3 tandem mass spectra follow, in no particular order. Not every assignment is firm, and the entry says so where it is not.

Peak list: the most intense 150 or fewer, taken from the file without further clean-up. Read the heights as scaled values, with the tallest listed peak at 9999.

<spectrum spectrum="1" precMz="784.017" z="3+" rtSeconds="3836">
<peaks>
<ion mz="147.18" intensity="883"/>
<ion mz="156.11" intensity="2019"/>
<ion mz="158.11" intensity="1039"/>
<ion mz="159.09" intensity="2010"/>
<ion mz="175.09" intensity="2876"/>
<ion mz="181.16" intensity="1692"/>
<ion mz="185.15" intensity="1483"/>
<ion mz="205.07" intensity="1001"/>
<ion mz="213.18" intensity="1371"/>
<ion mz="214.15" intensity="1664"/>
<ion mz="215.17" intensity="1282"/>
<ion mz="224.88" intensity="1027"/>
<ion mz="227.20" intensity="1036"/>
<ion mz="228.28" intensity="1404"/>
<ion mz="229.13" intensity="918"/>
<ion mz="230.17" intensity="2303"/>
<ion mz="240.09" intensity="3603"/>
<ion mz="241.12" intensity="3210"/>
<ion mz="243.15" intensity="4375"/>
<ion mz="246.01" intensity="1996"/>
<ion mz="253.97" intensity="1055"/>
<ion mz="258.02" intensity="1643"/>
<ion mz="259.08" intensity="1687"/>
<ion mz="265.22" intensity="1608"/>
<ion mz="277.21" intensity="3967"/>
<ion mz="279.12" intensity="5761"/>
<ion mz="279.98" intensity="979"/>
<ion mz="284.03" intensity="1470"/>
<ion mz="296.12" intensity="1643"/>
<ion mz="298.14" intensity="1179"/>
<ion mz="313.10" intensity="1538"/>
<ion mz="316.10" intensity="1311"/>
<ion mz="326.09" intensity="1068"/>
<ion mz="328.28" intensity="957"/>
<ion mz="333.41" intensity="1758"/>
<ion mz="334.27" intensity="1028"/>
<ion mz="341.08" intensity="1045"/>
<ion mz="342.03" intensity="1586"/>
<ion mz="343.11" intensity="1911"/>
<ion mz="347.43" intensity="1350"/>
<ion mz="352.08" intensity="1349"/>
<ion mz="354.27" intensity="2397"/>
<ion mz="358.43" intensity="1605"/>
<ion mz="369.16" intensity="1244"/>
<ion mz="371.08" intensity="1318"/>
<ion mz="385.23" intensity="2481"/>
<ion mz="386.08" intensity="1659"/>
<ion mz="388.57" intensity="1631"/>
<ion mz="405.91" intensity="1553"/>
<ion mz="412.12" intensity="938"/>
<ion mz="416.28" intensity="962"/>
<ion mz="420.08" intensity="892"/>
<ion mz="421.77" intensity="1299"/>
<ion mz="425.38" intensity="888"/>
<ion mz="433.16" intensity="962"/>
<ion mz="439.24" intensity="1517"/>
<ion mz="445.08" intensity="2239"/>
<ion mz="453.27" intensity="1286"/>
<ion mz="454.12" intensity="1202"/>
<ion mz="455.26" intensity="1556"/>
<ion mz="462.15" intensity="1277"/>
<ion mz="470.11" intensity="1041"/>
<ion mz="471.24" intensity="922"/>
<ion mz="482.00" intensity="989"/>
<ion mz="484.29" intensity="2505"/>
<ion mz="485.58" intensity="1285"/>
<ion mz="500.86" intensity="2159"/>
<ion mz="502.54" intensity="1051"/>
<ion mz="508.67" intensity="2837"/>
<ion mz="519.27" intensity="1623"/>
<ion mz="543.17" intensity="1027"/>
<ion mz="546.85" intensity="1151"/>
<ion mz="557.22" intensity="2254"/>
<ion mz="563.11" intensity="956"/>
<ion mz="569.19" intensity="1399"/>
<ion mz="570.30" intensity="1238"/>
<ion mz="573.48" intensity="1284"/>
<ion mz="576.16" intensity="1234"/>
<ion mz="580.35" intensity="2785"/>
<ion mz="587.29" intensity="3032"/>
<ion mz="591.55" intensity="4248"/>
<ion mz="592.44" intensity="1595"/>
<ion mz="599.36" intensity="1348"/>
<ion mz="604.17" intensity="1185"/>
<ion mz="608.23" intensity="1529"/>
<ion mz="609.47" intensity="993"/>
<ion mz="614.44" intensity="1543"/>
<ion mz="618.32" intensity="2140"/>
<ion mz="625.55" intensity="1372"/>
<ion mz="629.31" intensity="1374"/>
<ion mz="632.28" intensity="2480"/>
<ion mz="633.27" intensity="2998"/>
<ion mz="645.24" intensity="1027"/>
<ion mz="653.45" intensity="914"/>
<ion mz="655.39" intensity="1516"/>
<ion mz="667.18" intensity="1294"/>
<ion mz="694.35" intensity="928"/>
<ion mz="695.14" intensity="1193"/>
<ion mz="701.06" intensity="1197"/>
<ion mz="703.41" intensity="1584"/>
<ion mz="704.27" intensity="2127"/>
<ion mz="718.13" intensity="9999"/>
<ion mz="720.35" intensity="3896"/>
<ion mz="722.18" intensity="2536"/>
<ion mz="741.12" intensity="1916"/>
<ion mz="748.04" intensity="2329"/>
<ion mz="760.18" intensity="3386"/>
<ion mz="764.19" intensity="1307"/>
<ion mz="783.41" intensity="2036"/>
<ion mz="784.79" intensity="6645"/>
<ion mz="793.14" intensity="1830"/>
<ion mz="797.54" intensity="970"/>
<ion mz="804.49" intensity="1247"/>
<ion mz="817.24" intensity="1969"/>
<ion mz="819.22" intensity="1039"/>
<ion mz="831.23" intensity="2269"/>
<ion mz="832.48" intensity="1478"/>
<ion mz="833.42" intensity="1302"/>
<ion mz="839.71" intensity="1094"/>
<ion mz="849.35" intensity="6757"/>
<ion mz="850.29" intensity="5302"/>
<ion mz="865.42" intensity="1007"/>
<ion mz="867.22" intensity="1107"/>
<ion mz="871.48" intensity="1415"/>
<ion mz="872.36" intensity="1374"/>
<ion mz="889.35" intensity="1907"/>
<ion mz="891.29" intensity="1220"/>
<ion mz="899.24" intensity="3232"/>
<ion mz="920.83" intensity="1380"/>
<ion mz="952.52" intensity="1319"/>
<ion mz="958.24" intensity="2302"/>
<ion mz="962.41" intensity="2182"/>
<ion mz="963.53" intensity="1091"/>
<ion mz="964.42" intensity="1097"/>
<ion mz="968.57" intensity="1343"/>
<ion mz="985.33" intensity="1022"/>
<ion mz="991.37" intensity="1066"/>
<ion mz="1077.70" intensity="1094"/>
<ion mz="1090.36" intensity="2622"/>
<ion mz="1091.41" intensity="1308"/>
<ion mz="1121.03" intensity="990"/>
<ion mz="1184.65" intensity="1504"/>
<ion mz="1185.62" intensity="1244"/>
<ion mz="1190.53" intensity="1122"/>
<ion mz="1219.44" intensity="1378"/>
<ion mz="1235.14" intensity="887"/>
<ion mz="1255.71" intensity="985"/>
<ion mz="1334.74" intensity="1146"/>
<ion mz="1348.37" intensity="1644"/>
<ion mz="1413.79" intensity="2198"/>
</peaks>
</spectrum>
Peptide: M[Oxidation]Q[Deamidated]QNIQELEEQLEEEESAR
Assignment confidence: likely
Next best: M[Oxidation]QQN[Deamidated]IQELEEQLEEEESAR [long shot]; M[Oxidation]QQ[Deamidated]NIQELEEQLEEEESAR [long shot]
Ion assignments, assuming the first: y1 = 175.09; y2 = 246.01; y4 = 462.15; y5 = 591.55; y6 = 720.35; y7 = 849.35; y8 = 962.41; y9 = 1090.36; y10 = 1219.44; b2 = 277.21; b4 = 519.27; b5 = 632.28; b6 = 760.18; b7 = 889.35; y5 M+1 = 592.44; y8 M+1 = 963.53; y9 M+1 = 1091.41

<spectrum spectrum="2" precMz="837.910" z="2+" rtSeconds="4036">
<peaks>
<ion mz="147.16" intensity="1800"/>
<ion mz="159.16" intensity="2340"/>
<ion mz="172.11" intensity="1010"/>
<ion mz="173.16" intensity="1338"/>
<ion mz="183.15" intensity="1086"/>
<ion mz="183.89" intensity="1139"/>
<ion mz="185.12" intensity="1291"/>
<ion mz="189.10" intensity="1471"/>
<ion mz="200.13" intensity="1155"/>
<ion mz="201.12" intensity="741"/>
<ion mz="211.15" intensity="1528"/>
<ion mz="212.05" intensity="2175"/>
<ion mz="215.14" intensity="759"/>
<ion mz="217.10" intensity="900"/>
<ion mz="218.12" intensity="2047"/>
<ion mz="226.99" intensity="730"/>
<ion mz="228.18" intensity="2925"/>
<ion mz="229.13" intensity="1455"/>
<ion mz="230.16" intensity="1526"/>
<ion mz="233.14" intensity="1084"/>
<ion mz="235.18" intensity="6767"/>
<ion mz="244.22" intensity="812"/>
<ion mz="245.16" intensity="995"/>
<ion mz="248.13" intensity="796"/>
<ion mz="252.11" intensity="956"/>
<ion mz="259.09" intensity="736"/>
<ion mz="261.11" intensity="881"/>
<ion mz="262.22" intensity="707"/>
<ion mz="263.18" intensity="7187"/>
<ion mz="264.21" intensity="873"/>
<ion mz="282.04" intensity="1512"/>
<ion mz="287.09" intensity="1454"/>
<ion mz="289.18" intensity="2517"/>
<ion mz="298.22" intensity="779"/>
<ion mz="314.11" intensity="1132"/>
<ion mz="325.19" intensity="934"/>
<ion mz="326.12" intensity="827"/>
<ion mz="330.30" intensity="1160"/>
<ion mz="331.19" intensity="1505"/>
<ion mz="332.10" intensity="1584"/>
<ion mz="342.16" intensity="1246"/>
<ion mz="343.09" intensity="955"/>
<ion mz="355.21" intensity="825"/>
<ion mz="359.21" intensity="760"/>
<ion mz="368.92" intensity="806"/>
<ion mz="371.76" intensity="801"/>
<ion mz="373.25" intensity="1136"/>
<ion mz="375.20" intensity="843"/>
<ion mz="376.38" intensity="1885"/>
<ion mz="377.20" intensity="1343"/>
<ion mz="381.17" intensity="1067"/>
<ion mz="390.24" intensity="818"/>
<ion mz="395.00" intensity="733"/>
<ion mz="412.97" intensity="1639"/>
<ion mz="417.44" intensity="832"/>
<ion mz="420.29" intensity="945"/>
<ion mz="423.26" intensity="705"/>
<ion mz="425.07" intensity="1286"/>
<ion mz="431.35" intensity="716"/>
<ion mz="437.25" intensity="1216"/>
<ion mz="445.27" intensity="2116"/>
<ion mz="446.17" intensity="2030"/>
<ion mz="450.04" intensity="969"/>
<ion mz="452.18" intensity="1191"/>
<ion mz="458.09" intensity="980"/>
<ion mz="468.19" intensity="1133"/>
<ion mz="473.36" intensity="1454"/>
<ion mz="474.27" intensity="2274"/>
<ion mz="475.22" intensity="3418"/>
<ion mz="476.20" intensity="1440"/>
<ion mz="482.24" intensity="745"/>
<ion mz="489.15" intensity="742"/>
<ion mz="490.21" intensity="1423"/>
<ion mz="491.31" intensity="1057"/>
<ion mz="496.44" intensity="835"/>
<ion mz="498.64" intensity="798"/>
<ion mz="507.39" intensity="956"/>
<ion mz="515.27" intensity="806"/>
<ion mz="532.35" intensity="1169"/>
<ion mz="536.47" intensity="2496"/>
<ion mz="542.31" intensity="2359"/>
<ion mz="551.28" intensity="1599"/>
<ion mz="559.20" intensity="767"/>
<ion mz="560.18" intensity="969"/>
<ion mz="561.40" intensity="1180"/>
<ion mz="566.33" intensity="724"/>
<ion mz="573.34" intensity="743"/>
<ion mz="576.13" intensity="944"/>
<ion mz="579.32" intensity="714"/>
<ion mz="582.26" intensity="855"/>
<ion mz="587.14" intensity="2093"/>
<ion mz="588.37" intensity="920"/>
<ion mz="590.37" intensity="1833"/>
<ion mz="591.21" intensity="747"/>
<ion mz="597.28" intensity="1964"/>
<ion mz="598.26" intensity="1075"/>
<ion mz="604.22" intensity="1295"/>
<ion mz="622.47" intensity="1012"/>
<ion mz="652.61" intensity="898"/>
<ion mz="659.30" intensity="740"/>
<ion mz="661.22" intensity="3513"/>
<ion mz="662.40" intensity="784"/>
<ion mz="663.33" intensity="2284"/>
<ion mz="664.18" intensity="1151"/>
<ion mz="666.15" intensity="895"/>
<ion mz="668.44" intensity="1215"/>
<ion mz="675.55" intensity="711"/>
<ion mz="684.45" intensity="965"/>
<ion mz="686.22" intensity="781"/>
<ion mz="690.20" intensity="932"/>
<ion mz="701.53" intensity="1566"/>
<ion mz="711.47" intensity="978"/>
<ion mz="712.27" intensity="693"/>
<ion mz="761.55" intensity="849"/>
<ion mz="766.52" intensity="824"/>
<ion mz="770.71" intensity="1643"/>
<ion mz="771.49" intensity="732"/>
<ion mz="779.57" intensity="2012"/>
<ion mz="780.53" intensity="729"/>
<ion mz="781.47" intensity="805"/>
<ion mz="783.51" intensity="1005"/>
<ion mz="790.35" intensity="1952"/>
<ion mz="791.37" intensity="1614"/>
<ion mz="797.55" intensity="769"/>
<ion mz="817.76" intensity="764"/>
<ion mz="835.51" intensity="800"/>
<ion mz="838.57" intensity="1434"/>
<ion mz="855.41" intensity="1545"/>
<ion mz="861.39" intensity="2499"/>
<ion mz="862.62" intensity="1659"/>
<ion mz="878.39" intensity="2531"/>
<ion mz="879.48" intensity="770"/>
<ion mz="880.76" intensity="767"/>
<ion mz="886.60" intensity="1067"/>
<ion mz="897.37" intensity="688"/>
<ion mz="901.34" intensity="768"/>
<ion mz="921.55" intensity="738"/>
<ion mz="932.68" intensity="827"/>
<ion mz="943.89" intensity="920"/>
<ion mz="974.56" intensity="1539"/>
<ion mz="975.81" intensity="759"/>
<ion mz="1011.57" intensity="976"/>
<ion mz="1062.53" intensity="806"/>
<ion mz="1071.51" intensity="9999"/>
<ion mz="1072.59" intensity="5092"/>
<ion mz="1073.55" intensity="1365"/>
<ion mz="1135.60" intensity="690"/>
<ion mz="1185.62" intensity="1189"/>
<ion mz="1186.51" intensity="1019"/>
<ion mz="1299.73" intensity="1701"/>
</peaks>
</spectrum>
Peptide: N[Deamidated]FINNPLAQ[Deamidated]ADWAAK
Assignment confidence: near certain
Bond coverage: 13 of 14
Ion assignments: y1 = 147.16; y2 = 218.12; y3 = 289.18; y4 = 475.22; y5 = 590.37; y6 = 661.22; y7 = 790.35; y8 = 861.39; y8(2+) = 431.35; y9 = 974.56; y10 = 1071.51; y11 = 1185.62; y12 = 1299.73; b2 = 263.18; b4 = 490.21; b5 = 604.22; y2-H2O = 200.13; y5-NH3 = 573.34; b2-H2O = 245.16; b3-NH3 = 359.21; b5-NH3 = 587.14; a2 = 235.18; immonium W = 159.16; y4 M+1 = 476.20; y5 M+1 = 591.21; y6 M+1 = 662.40; y10 M+1 = 1072.59; y11 M+1 = 1186.51

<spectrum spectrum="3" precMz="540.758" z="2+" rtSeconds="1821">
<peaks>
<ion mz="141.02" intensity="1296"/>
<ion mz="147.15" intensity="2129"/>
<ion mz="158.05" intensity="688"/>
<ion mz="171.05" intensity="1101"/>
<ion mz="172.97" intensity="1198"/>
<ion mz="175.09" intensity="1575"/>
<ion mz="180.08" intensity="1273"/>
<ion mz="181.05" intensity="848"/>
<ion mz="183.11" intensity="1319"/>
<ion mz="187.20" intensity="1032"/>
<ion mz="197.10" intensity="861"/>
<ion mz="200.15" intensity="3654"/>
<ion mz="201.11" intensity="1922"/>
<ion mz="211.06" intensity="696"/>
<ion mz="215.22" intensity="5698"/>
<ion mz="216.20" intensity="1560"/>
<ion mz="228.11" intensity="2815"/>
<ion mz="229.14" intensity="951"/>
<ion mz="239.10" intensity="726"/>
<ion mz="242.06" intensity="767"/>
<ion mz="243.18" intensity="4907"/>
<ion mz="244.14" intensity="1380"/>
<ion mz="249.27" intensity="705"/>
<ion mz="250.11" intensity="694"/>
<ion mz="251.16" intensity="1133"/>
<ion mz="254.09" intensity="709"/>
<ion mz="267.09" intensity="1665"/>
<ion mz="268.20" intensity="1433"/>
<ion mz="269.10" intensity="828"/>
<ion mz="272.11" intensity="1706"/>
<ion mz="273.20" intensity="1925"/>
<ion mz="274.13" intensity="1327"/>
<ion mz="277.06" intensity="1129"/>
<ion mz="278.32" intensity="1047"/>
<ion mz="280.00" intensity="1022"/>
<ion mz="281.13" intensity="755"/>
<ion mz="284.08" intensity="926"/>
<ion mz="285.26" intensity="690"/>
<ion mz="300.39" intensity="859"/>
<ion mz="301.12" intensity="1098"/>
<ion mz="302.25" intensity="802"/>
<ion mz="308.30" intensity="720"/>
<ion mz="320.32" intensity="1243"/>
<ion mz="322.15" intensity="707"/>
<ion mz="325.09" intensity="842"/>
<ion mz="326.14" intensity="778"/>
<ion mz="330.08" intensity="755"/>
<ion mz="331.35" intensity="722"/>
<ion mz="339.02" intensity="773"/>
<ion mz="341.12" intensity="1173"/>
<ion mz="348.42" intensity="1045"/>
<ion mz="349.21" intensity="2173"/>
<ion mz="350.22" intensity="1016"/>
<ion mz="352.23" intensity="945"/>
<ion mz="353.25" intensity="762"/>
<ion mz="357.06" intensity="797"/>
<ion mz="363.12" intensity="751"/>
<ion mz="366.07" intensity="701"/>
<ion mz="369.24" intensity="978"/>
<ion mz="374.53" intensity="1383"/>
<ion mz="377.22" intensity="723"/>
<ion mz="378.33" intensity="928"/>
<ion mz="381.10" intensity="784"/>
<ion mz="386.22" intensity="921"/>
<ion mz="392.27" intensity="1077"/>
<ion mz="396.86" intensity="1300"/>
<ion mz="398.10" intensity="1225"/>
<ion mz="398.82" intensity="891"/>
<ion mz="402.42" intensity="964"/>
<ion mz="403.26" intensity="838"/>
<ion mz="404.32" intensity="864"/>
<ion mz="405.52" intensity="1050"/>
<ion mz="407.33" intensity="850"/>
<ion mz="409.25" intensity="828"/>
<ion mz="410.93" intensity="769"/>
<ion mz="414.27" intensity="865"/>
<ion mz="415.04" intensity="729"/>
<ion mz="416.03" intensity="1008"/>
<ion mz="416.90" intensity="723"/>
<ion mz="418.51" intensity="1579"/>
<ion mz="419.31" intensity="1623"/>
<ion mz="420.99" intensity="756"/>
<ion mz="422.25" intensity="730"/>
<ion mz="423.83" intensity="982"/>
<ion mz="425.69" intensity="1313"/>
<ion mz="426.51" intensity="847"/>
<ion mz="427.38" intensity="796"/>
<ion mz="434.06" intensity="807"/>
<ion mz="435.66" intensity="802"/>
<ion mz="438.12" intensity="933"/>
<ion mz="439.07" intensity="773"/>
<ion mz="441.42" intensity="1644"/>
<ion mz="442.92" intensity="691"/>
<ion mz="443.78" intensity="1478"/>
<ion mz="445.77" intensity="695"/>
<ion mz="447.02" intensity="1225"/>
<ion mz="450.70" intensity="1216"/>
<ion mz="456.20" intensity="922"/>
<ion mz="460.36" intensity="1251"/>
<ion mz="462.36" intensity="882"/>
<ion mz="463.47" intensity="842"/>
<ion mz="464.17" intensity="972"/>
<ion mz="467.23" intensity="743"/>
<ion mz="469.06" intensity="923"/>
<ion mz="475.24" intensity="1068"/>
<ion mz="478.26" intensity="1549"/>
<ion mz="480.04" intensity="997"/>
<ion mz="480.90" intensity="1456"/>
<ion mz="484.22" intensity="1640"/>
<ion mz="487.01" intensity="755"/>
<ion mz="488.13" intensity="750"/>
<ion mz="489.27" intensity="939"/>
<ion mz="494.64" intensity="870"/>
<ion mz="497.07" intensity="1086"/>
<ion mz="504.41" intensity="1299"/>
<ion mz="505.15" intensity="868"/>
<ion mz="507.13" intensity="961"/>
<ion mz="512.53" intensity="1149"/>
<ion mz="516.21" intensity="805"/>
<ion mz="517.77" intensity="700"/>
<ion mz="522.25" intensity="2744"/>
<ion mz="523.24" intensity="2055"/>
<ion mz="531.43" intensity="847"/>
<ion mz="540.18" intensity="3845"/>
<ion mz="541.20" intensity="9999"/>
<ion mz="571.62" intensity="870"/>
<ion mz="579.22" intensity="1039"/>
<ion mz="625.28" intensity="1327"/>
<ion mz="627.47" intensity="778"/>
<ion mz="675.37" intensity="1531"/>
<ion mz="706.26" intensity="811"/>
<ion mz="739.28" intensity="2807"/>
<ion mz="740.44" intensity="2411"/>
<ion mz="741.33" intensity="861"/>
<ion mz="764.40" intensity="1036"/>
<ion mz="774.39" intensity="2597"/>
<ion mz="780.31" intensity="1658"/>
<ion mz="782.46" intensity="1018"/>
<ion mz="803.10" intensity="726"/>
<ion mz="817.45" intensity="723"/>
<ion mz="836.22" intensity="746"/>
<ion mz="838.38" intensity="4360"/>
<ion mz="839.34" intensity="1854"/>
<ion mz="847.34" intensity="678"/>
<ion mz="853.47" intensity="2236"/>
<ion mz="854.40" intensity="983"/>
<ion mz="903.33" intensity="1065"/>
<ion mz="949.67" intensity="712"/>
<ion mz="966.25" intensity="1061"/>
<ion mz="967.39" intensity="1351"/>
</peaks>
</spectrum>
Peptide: LEVNM[Oxidation]Q[Deamidated]AMK
Assignment confidence: very likely
Bond coverage: 7 of 8
Ion assignments: y1 = 147.15; y3 = 349.21; y4 = 478.26; y5 = 625.28; y6 = 739.28; y7 = 838.38; y8 = 967.39; b2 = 243.18; b4 = 456.20; a2 = 215.22; y7 M+1 = 839.34

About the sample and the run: In terms of species, the sample is from Homo sapiens. Sample conditions: strain: iPSC-derived neural progenitor line GM8330-8; material: nuclear fraction; treatment: CHD8 immunoprecipitation (antibody NB100-60418, C-terminal); extract: co-immunoprecipitate, in-gel trypsin digest. Protein digestion was performed with trypsin. Mass spectrometer: Orbitrap Fusion. Fragmentation method: HCD. Low-resolution MS/MS; allow 0.5 m/z on fragment masses.